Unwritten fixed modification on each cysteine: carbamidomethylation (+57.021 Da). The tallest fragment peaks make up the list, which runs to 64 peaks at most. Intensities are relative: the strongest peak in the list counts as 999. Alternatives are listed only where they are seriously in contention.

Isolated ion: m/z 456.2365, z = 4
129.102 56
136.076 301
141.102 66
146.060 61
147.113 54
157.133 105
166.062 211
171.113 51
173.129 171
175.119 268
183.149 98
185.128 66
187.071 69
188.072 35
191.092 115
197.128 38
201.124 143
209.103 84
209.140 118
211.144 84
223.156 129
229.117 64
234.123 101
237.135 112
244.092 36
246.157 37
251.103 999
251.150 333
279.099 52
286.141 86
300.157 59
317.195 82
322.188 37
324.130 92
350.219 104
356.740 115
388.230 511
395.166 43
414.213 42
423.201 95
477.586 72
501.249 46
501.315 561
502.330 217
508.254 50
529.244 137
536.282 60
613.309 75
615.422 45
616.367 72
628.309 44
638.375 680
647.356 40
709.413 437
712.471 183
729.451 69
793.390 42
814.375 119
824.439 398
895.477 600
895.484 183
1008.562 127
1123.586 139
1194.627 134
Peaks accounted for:
* 175.119 = y_1
* 246.157 = y_2
* 317.195 = y_3
* 388.230 = y_4
* 501.315 = y_5
* 638.375 = y_6
* 709.413 = y_7
* 824.439 = y_8
* 895.477 = y_9
* 1008.562 = y_10
* 1123.586 = y_11
* 1194.627 = y_12
* 647.356 = y_13^2
* 477.586 = y_14^3
* 279.099 = b_2
* 529.244 = b_4
* 628.309 = b_5
* 814.375 = b_7
* 251.103 = a_2
* 501.249 = a_4
* 157.133 = LA-CO internal
* 171.113 = VA internal
* 185.128 = LA internal
* 187.071 = AD internal
* 201.124 = DL-CO internal
* 209.103 = AH internal
* 209.140 = HV-CO internal
* 223.156 = IH-CO internal
* 229.117 = DL internal
* 237.135 = HV internal
* 251.150 = IH internal
* 286.141 = VAD internal
* 300.157 = ADL internal
* 322.188 = AHL internal
* 324.130 = DAH internal
* 350.219 = IHV internal
* 395.166 = ADAH internal
* 414.213 = YIH internal
* 423.201 = HVAD internal
* 136.076 = Imm-Y
Ranked matches:
1. DYIHVADLADAHLAAAR, 99%
Chemical formula: C80H124N24O25
Precursor mass error: -0.0 ppm
Share of listed intensity explained: 77%
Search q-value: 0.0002
Protein match: UDP-glucose 4-epimerase (galE3, A0ABY3Z6Q0)
Position in protein: 218-234
Species: Streptomyces rimosus

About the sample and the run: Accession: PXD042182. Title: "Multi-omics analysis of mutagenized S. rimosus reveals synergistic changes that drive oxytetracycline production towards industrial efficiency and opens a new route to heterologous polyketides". Species: Streptomyces rimosus subsp. rimosus. Recorded for this sample: material: cells. Protease used: trypsin. Data acquired on Q Exactive HF. These are deconvoluted peaks, so an ion of higher charge, the precursor included, can appear at its 1+ m/z.